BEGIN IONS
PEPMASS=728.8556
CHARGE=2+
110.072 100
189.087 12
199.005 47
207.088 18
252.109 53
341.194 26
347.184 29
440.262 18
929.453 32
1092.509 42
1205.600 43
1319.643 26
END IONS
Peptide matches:
1) HNLYTC[Carbamidomethyl]EVVH[Carbamidomethyl]K | moderate
Interpreted peaks:
110.072 → H immonium
252.109 → b2
1205.600 → y9
1092.509 → y8
929.453 → y7
347.184 → b3-H2O
341.194 → y2
1319.643 → y10
440.262 → y3

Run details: Sample species: Rattus norvegicus. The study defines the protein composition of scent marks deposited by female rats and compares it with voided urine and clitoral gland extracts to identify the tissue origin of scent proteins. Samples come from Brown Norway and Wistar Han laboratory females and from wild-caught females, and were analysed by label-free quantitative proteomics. Conditions of this sample: method: nanoLC-MS/MS, data-dependent acquisition, label-free. Cleaved with trypsin.